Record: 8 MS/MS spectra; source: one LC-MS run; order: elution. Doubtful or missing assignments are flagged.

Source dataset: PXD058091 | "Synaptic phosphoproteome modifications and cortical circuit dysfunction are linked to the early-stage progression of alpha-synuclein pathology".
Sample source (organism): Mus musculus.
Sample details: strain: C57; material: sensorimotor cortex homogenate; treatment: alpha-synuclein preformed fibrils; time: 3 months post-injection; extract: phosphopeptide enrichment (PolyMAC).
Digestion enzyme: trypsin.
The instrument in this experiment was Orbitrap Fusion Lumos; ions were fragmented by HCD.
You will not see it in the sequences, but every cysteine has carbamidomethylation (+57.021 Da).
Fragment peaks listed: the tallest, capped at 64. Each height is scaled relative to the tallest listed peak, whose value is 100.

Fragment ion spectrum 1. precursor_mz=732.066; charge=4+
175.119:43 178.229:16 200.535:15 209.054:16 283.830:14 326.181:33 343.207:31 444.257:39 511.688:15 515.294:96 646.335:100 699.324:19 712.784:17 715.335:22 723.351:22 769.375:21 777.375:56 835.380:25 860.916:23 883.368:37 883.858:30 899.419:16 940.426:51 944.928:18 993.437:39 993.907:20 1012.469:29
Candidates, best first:
#1 AHHPLSGS(ph)PEENSSTATMAYMMATPAR 0.40
#2 AHHPLSGSPEENSSTAT(ph)MAYMMATPAR 0.20
#3 AHHPLS(ph)GSPEENSSTATMAYMMATPAR 0.10
#4 AHHPLSGSPEENSST(ph)ATMAYMMATPAR 0.10
Precursor neutral mass: 2924.235 Da
Fragment annotation for the first candidate:
175.119 43 y1
178.229 16 ?
200.535 15 ?
209.054 16 ?
283.830 14 ?
326.181 33 y3-NH3
343.207 31 y3
444.257 39 y4
511.688 15 ?
515.294 96 y5
646.335 100 y6
699.324 19 y13-H2O²⁺
712.784 17 ?
715.335 22 ?
723.351 22 ?
769.375 21 b8-H3PO4
777.375 56 y7
835.380 25 ?
860.916 23 ?
883.368 37 b17-H2O²⁺
883.858 30 b17-NH3²⁺
899.419 16 ?
940.426 51 ?
944.928 18 ?
993.437 39 ?
993.907 20 ?
1012.469 29 ?

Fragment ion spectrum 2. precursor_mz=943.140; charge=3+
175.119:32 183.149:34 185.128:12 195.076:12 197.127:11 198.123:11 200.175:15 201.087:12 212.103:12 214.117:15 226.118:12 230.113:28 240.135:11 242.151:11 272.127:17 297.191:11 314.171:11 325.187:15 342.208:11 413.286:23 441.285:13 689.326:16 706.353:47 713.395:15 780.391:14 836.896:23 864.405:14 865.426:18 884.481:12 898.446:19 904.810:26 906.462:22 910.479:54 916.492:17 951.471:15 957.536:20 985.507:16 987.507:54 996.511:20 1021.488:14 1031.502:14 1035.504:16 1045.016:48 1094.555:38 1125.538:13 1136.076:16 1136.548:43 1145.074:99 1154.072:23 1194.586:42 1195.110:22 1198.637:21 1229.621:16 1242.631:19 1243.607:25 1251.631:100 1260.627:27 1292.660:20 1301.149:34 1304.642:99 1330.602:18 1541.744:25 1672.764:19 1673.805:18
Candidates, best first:
#1 KVNVTVDYIRPAS(ph)PATETVPAFSER 0.99
Precursor neutral mass: 2826.398 Da
Fragment annotation:
175.119 32 y1
183.149 34 ?
185.128 12 ?
195.076 12 ?
197.127 11 VP internal
198.123 11 ?
200.175 15 a2
201.087 12 ?
212.103 12 ?
214.117 15 VN internal
226.118 12 ?
230.113 28 ?
240.135 11 ?
242.151 11 ?
272.127 17 ?
297.191 11 ?
314.171 11 ?
325.187 15 b3-NH3
342.208 11 b3
413.286 23 a4
441.285 13 b4
689.326 16 y6-NH3
706.353 47 y6
713.395 15 b13-H3PO4²⁺
780.391 14 ?
836.896 23 ?
864.405 14 ?
865.426 18 ?
884.481 12 ?
898.446 19 ?
904.810 26 ?
906.462 22 y8
910.479 54 precursor-H3PO4³⁺
916.492 17 ?
951.471 15 ?
957.536 20 ?
985.507 16 ?
987.507 54 y18-H3PO4²⁺
996.511 20 ?
1021.488 14 ?
1031.502 14 ?
1035.504 16 y9
1045.016 48 y19-H3PO4²⁺
1094.555 38 y20-H3PO4²⁺
1125.538 13 ?
1136.076 16 ?
1136.548 43 y10
1145.074 99 y21-H3PO4²⁺
1154.072 23 ?
1194.586 42 ?
1195.110 22 ?
1198.637 21 ?
1229.621 16 ?
1242.631 19 ?
1243.607 25 y22²⁺
1251.631 100 y23-H3PO4²⁺
1260.627 27 ?
1292.660 20 ?
1301.149 34 y24-H3PO4²⁺
1304.642 99 y12
1330.602 18 ?
1541.744 25 y15-H3PO4
1672.764 19 ?
1673.805 18 ?

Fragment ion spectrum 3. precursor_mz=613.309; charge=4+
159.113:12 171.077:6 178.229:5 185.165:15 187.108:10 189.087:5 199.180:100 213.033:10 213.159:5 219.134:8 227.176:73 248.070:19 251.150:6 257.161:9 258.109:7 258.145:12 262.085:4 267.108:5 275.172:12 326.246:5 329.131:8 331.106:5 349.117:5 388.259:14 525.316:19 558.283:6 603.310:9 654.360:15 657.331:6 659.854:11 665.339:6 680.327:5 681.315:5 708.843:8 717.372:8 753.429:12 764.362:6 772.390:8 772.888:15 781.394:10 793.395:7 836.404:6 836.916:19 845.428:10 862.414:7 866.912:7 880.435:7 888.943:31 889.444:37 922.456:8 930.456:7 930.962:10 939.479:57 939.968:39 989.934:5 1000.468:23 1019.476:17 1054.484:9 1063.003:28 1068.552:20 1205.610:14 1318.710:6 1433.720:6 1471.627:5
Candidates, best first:
#1 ILVSCTSQQDLHEWVEHLQK 0.99
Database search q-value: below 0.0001
Precursor neutral mass: 2449.207 Da
Fragment annotation:
159.113 12 VS-CO internal
171.077 6 TS-H2O internal
178.229 5 ?
185.165 15 LV-CO internal
187.108 10 VS internal
189.087 5 TS internal
199.180 100 a2
213.033 10 ?
213.159 5 LV internal
219.134 8 ?
227.176 73 b2
248.070 19 SC internal
251.150 6 LH internal
257.161 9 y2-H2O
258.109 7 ?
258.145 12 y2-NH3
262.085 4 CT internal
267.108 5 HE internal
275.172 12 y2
326.246 5 b3
329.131 8 ?
331.106 5 SCT-H2O internal
349.117 5 SCT internal
388.259 14 y3
525.316 19 y4
558.283 6 ?
603.310 9 y9²⁺
654.360 15 y5
657.331 6 ?
659.854 11 y10²⁺
665.339 6 ?
680.327 5 ?
681.315 5 ?
708.843 8 y11-NH3²⁺
717.372 8 y11²⁺
753.429 12 y6
764.362 6 ?
772.390 8 y12-H2O²⁺
772.888 15 y12-NH3²⁺
781.394 10 y12²⁺
793.395 7 ?
836.404 6 ?
836.916 19 y13-NH3²⁺
845.428 10 y13²⁺
862.414 7 ?
866.912 7 ?
880.435 7 y14-NH3²⁺
888.943 31 y14²⁺
889.444 37 b8
922.456 8 ?
930.456 7 y15-H2O²⁺
930.962 10 y15-NH3²⁺
939.479 57 y15²⁺
939.968 39 ?
989.934 5 ?
1000.468 23 b9-NH3
1019.476 17 y16²⁺
1054.484 9 y17-NH3²⁺
1063.003 28 y17²⁺
1068.552 20 y8
1205.610 14 y9
1318.710 6 y10
1433.720 6 y11
1471.627 5 ?

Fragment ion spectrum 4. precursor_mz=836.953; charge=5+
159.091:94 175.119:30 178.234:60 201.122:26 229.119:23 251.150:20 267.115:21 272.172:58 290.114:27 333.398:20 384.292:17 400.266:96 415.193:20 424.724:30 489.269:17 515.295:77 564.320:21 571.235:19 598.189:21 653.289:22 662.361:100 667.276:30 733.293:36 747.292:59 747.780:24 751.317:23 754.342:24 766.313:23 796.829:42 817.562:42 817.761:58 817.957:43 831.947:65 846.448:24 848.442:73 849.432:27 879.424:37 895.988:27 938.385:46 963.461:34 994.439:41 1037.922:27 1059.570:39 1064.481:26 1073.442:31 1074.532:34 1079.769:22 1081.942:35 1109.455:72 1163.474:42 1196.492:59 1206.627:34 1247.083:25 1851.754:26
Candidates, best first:
#1 REEGYMLDDSHCVVS(ph)DSEAYHLGQEETDWFDKPR 0.65
#2 REEGYMLDDSHCVVSDS(ph)EAYHLGQEETDWFDKPR 0.35
Precursor neutral mass: 4179.729 Da
Fragment annotation for the first candidate:
159.091 94 Imm-W
175.119 30 y1
178.234 60 ?
201.122 26 LD-CO internal
229.119 23 LD internal
251.150 20 HL internal
267.115 21 ?
272.172 58 y2
290.114 27 ?
333.398 20 ?
384.292 17 ?
400.266 96 y3
415.193 20 b3
424.724 30 y6²⁺
489.269 17 ?
515.295 77 y4
564.320 21 ?
571.235 19 ?
598.189 21 ?
653.289 22 y10-NH3²⁺
662.361 100 y5
667.276 30 b11²⁺
733.293 36 ?
747.292 59 b12²⁺
747.780 24 ?
751.317 23 ?
754.342 24 y12²⁺
766.313 23 b6
796.829 42 b13²⁺
817.562 42 ?
817.761 58 ?
817.957 43 ?
831.947 65 ?
846.448 24 ?
848.442 73 y6
849.432 27 ?
879.424 37 y14²⁺
895.988 27 ?
938.385 46 b16-H3PO4²⁺
963.461 34 y7
994.439 41 b8
1037.922 27 ?
1059.570 39 ?
1064.481 26 ?
1073.442 31 ?
1074.532 34 ?
1079.769 22 ?
1081.942 35 b19-H3PO4²⁺
1109.455 72 b9
1163.474 42 b20-H3PO4²⁺
1196.492 59 b10
1206.627 34 ?
1247.083 25 ?
1851.754 26 ?

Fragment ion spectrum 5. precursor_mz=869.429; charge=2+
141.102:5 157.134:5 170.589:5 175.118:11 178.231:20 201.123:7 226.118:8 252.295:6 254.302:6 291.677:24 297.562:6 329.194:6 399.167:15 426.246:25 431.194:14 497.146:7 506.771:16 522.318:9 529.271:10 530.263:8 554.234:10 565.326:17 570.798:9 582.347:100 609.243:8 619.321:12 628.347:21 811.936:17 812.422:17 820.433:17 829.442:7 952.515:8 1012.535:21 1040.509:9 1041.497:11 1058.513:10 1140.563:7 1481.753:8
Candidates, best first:
#1 QFS(ph)ALVPAFDPRPGR 0.90
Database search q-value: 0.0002
Precursor neutral mass: 1736.843 Da
Fragment annotation:
141.102 5 ?
157.134 5 ?
170.589 5 ?
175.118 11 y1
178.231 20 ?
201.123 7 ?
226.118 8 ?
252.295 6 ?
254.302 6 ?
291.677 24 ?
297.562 6 ?
329.194 6 y3
399.167 15 ?
426.246 25 ?
431.194 14 PAFD internal
497.146 7 b4-NH3
506.771 16 y9²⁺
522.318 9 ?
529.271 10 ?
530.263 8 ?
554.234 10 ?
565.326 17 y5-NH3
570.798 9 ?
582.347 100 y5
609.243 8 b5-H2O
619.321 12 ?
628.347 21 b6-H3PO4
811.936 17 ?
812.422 17 ?
820.433 17 precursor-H3PO4²⁺
829.442 7 ?
952.515 8 ?
1012.535 21 y9
1040.509 9 ?
1041.497 11 ?
1058.513 10 ?
1140.563 7 ?
1481.753 8 ?

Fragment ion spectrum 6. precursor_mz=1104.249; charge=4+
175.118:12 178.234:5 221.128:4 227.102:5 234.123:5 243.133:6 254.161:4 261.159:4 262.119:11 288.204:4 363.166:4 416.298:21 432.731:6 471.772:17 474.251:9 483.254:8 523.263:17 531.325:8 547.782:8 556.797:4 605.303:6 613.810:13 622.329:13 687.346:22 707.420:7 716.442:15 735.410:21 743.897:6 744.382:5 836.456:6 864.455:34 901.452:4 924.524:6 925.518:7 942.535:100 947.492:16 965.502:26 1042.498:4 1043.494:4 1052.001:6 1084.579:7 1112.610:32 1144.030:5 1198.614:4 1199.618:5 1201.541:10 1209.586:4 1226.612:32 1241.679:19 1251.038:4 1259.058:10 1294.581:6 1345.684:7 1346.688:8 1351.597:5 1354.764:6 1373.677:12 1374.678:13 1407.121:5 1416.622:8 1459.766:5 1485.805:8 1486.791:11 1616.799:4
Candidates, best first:
#1 RPPGDVLETFNFLENADDS(ph)DEEENDMIEGIPEGKDKLR 0.99
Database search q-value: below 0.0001
Precursor neutral mass: 4412.967 Da
Fragment annotation:
175.118 12 y1
178.234 5 ?
221.128 4 ?
227.102 5 PE internal
234.123 5 FN-CO internal
243.133 6 LE internal
254.161 4 b2
261.159 4 FL internal
262.119 11 FN internal
288.204 4 y2
363.166 4 TFN internal
416.298 21 y3
432.731 6 b8²⁺
471.772 17 y8²⁺
474.251 9 b9-H2O²⁺
483.254 8 b9²⁺
523.263 17 b5
531.325 8 y4
547.782 8 b10-H2O²⁺
556.797 4 ?
605.303 6 b6-NH3
613.810 13 b11²⁺
622.329 13 b6
687.346 22 b12²⁺
707.420 7 a7
716.442 15 y6
735.410 21 b7
743.897 6 ?
744.382 5 ?
836.456 6 a8
864.455 34 b8
901.452 4 ?
924.524 6 y8-H2O
925.518 7 y8-NH3
942.535 100 y8
947.492 16 b9-H2O
965.502 26 b9
1042.498 4 y18-H2O²⁺
1043.494 4 ?
1052.001 6 ?
1084.579 7 ?
1112.610 32 ?
1144.030 5 ?
1198.614 4 a11
1199.618 5 a11 iso1
1201.541 10 ?
1209.586 4 b11-NH3
1226.612 32 b11
1241.679 19 y11
1251.038 4 ?
1259.058 10 ?
1294.581 6 ?
1345.684 7 a12
1346.688 8 a12 iso1
1351.597 5 ?
1354.764 6 y12
1373.677 12 b12
1374.678 13 b12 iso1
1407.121 5 ?
1416.622 8 ?
1459.766 5 ?
1485.805 8 y13
1486.791 11 ?
1616.799 4 ?

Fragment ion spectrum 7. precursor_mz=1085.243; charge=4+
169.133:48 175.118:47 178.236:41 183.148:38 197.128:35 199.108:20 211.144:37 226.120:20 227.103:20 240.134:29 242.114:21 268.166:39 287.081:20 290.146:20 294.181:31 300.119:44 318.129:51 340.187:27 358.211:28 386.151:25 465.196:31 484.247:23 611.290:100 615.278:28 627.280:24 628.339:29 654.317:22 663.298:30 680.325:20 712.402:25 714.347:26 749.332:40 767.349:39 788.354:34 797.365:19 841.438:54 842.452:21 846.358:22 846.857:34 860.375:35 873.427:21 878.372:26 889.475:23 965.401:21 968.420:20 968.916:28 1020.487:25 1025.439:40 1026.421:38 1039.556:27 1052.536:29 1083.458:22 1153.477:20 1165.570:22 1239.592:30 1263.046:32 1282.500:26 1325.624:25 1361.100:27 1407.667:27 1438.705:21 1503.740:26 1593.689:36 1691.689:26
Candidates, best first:
#1 TSEFPTPLFSGPLEPVACGSVISEGSPLTEQEESS(ph)PSHDR 0.80
#2 TSEFPTPLFSGPLEPVACGSVISEGSPLTEQEES(ph)SPSHDR 0.10
Precursor neutral mass: 4336.943 Da
Fragment annotation for the first candidate:
169.133 48 ?
175.118 47 y1
178.236 41 ?
183.148 38 ?
197.128 35 ?
199.108 20 ?
211.144 37 ?
226.120 20 ?
227.103 20 ?
240.134 29 ?
242.114 21 SGP internal
268.166 39 GPL internal
287.081 20 ?
290.146 20 y2
294.181 31 ?
300.119 44 b3-H2O
318.129 51 b3
340.187 27 PLE internal
358.211 28 PLF internal
386.151 25 ?
465.196 31 b4
484.247 23 ?
611.290 100 y5
615.278 28 ?
627.280 24 ?
628.339 29 ?
654.317 22 ?
663.298 30 b6
680.325 20 ?
712.402 25 ?
714.347 26 ?
749.332 40 ?
767.349 39 y7-H3PO4
788.354 34 ?
797.365 19 y14-H3PO4²⁺
841.438 54 ?
842.452 21 ?
846.358 22 y14²⁺
846.857 34 y14²⁺ iso1
860.375 35 ?
873.427 21 b8
878.372 26 ?
889.475 23 ?
965.401 21 ?
968.420 20 ?
968.916 28 ?
1020.487 25 b9
1025.439 40 y9-H3PO4
1026.421 38 y18²⁺
1039.556 27 ?
1052.536 29 ?
1083.458 22 ?
1153.477 20 y10-H3PO4
1165.570 22 ?
1239.592 30 ?
1263.046 32 ?
1282.500 26 ?
1325.624 25 ?
1361.100 27 ?
1407.667 27 ?
1438.705 21 ?
1503.740 26 b14
1593.689 36 y14-H3PO4
1691.689 26 y14

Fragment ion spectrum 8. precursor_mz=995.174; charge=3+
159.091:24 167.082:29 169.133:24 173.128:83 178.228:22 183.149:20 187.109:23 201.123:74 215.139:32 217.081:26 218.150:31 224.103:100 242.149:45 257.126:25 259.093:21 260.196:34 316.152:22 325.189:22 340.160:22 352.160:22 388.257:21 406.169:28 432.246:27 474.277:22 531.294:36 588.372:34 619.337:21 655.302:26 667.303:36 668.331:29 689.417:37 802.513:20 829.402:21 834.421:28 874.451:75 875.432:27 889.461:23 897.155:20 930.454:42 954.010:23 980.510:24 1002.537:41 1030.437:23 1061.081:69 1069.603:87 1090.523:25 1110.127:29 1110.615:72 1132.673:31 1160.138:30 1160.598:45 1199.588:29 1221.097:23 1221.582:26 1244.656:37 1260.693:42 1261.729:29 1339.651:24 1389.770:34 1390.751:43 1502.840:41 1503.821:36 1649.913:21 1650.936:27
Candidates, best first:
#1 AGS(ph)PGSEVVTLQQFLEESNKLTSIQLK 0.75
#2 AGSPGS(ph)EVVTLQQFLEESNKLTSIQLK 0.10
Precursor neutral mass: 2982.500 Da
Fragment annotation for the first candidate:
159.091 24 ?
167.082 29 ?
169.133 24 ?
173.128 83 ?
178.228 22 ?
183.149 20 ?
187.109 23 ?
201.123 74 ?
215.139 32 ?
217.081 26 ?
218.150 31 ?
224.103 100 ?
242.149 45 ?
257.126 25 ?
259.093 21 ?
260.196 34 y2
316.152 22 ?
325.189 22 ?
340.160 22 ?
352.160 22 b5-H3PO4
388.257 21 y3
406.169 28 ?
432.246 27 ?
474.277 22 ?
531.294 36 ?
588.372 34 y5
619.337 21 ?
655.302 26 ?
667.303 36 b8-H3PO4
668.331 29 ?
689.417 37 y6
802.513 20 y7
829.402 21 ?
834.421 28 ?
874.451 75 ?
875.432 27 ?
889.461 23 ?
897.155 20 ?
930.454 42 ?
954.010 23 ?
980.510 24 b11-H3PO4
1002.537 41 ?
1030.437 23 ?
1061.081 69 ?
1069.603 87 ?
1090.523 25 ?
1110.127 29 y19²⁺
1110.615 72 ?
1132.673 31 ?
1160.138 30 ?
1160.598 45 ?
1199.588 29 ?
1221.097 23 ?
1221.582 26 ?
1244.656 37 ?
1260.693 42 y11
1261.729 29 ?
1339.651 24 ?
1389.770 34 y12
1390.751 43 ?
1502.840 41 y13
1503.821 36 ?
1649.913 21 y14
1650.936 27 ?